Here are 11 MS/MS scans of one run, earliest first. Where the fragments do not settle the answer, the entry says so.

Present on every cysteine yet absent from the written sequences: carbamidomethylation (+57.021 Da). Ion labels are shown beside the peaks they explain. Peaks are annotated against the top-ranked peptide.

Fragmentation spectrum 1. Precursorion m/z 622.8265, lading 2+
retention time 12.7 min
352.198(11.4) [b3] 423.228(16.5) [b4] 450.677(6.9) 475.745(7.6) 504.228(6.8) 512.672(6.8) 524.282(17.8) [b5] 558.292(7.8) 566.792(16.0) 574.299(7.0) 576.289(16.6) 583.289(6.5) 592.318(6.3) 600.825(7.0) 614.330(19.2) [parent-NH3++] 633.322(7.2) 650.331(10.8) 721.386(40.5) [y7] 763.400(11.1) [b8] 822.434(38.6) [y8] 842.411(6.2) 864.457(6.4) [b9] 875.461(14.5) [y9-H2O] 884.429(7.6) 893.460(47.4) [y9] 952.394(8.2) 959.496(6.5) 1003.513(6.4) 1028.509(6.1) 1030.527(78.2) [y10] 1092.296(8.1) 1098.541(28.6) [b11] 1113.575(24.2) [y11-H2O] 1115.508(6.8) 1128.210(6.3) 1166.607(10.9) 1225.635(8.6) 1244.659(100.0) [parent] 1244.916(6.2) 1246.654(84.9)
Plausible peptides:
#1 ITHATPAATYAK, probability 50%
#2 LTHATPAATYAK, probability 50%

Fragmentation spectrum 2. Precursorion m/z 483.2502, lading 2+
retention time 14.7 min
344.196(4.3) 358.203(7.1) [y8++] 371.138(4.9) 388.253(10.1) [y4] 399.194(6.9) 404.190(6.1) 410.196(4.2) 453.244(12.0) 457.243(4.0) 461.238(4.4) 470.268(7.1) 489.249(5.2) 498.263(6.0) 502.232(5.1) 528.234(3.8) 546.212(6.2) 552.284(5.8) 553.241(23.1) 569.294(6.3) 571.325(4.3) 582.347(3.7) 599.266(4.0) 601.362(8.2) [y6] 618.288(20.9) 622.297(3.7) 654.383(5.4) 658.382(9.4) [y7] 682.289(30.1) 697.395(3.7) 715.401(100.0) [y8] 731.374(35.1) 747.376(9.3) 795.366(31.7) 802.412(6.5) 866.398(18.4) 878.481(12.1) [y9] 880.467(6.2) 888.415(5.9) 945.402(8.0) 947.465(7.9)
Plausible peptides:
#1 SYGGNVVAAK, probability 99%
Monoisotopic mass: 964.4978 Da
Bonds covered: 5 of 9
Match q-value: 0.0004
Probable second peptide in the scan: TALEMQM(+15.99)K [z=2] - 553.241 [y4]; 682.289 [y5]; 795.366 [y6]; 866.398 [y7]

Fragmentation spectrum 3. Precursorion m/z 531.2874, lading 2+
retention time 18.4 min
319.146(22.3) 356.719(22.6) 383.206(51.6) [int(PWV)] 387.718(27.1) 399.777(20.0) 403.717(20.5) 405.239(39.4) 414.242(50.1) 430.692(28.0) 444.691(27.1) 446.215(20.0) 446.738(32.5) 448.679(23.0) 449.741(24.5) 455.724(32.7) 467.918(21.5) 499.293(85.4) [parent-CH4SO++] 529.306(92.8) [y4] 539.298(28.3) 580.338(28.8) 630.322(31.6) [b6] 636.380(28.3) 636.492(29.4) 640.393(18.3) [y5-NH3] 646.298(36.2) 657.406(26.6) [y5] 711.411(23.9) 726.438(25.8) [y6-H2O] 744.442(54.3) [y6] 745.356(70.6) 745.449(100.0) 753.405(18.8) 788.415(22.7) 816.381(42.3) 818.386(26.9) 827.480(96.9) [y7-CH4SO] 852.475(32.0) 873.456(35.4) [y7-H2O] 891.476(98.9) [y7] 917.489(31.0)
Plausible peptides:
#1 GLM(+15.99)SKPWVK, probability 99%
Monoisotopic mass: 1060.5739 Da
Bonds covered: 5 of 8
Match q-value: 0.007

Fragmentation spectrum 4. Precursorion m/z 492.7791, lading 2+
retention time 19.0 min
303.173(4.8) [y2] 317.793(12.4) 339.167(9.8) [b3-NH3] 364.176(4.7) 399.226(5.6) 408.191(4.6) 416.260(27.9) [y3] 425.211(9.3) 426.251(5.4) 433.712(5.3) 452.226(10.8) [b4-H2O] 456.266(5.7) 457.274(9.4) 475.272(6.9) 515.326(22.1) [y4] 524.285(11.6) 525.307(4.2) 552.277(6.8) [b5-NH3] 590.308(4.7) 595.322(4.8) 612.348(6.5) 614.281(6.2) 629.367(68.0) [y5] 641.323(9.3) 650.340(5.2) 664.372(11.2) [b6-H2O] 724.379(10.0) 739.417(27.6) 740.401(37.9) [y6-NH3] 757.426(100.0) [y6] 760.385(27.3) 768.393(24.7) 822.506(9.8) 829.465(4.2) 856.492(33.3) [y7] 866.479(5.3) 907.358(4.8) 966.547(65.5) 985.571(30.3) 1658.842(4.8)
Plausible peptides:
#1 QVQNVLQR, probability 99%
Monoisotopic mass: 983.5512 Da
Bonds covered: 6 of 7
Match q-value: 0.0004

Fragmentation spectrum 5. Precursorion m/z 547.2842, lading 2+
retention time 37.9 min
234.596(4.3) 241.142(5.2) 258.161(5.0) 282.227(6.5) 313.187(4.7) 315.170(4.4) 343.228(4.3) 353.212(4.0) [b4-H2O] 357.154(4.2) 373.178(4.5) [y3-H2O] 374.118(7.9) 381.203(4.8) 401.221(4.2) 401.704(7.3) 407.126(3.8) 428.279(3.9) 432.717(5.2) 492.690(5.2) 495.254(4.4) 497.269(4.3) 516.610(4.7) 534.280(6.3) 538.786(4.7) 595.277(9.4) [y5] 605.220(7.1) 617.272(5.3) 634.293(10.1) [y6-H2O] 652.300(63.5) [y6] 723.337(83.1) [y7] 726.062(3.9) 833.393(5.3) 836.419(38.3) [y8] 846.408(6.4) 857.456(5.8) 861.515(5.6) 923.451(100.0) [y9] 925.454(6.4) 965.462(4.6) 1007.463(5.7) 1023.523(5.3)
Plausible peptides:
#1 AVSLAGGFSER, probability 99%
Monoisotopic mass: 1092.5564 Da
Bonds covered: 5 of 10
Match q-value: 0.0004

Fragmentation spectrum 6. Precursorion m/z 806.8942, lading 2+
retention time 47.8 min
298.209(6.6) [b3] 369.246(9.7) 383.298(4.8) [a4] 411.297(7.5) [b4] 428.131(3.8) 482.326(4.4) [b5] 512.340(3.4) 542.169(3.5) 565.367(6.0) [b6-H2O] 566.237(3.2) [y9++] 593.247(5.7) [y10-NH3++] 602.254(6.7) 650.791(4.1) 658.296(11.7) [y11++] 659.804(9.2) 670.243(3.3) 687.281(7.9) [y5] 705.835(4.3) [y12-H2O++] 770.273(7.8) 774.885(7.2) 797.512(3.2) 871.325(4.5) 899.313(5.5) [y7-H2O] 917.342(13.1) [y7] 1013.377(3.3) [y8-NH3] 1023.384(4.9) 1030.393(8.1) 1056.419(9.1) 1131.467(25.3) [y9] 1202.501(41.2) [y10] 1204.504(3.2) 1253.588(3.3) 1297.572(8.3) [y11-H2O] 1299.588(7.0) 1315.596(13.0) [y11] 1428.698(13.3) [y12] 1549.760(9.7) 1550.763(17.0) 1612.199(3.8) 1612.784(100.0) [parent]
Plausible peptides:
#1 ALIIATLDDCEHNK, probability 90%
Monoisotopic mass: 1611.7927 Da
Bonds covered: 6 of 13
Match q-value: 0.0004

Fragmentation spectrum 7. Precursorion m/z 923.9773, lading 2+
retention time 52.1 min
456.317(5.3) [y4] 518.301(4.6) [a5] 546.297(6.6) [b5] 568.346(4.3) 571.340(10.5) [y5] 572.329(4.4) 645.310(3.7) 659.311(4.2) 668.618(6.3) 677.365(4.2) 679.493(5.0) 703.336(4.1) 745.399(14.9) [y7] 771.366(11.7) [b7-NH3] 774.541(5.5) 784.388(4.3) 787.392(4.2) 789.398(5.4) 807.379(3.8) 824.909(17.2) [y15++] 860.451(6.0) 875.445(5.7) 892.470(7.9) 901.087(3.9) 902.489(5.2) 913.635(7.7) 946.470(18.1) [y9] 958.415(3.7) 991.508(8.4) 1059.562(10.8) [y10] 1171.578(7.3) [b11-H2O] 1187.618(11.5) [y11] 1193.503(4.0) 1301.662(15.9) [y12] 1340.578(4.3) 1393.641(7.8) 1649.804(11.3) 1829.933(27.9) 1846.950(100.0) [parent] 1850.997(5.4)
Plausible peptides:
#1 VVSM(+15.99)INQLSNSSDPVLK, probability 99%
Monoisotopic mass: 1845.9506 Da
Bonds covered: 8 of 16
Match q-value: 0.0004

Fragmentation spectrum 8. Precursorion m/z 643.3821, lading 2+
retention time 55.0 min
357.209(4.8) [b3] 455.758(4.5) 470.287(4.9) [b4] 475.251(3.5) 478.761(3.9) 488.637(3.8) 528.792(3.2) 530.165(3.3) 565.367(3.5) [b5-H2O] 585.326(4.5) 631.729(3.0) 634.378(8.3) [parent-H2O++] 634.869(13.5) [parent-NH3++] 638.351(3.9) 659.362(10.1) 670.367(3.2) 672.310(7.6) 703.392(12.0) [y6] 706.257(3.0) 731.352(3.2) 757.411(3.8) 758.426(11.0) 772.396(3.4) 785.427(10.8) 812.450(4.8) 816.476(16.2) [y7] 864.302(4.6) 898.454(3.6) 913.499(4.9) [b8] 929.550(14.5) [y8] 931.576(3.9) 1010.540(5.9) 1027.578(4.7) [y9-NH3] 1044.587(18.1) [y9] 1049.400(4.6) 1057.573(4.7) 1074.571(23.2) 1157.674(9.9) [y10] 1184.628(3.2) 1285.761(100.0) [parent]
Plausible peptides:
#1 KLDIISNEILK, probability 99%
Monoisotopic mass: 1284.7653 Da
Bonds covered: 6 of 10
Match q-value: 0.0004

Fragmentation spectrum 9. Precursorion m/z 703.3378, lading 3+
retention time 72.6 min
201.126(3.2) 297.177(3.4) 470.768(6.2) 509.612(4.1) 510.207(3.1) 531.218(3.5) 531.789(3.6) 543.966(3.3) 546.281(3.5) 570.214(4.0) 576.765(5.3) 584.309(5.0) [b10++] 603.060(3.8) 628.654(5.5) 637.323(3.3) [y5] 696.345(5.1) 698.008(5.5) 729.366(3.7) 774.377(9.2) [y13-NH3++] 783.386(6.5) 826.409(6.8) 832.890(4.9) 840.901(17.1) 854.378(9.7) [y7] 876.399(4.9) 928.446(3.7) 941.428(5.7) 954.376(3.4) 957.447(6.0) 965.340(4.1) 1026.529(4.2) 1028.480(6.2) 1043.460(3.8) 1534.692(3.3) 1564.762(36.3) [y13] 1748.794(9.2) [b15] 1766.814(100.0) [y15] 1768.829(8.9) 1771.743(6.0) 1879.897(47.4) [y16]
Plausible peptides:
#1 DLISDWRAPLSCGNYNVK, probability 90%
Monoisotopic mass: 2107.0157 Da
Bonds covered: 7 of 17
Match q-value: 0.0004

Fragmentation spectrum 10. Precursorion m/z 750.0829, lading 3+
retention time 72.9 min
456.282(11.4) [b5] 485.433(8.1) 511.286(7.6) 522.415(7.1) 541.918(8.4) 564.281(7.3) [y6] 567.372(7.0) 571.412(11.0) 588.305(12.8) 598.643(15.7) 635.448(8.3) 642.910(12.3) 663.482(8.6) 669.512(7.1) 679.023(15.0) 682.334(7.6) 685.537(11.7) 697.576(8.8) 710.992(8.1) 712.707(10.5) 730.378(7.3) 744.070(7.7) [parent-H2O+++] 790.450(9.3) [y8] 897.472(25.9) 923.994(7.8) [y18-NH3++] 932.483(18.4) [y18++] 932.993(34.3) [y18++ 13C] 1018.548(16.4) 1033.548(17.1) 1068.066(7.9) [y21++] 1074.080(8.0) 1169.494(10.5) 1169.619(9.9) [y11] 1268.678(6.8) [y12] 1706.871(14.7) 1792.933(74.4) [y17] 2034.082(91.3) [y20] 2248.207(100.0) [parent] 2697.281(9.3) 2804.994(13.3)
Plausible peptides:
#1 LTGLAPENIAVHNQLIGGAFGR, probability 90%
Monoisotopic mass: 2247.2124 Da
Bonds covered: 8 of 21
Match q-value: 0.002

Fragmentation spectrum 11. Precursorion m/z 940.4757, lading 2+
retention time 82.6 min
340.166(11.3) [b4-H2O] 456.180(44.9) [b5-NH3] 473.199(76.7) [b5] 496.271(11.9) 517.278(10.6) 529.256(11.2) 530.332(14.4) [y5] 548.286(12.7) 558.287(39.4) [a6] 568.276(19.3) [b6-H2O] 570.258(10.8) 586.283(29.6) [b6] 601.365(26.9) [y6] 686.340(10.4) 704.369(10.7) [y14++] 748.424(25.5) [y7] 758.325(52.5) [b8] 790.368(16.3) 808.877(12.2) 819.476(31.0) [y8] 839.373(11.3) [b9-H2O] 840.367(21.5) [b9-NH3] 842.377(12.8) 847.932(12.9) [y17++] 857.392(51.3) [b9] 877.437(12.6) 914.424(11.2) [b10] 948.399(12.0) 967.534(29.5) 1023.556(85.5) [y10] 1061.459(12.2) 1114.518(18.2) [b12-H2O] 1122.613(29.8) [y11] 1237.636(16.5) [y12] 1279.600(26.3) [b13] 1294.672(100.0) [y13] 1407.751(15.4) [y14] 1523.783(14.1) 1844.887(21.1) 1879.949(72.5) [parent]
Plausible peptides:
#1 NATADIGDVGFAFANVAVK, probability 99%
Monoisotopic mass: 1878.9476 Da
Bonds covered: 11 of 18
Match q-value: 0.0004

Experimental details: Peptides were produced with trypsin as the protease. The spectra were recorded on timsTOF Pro.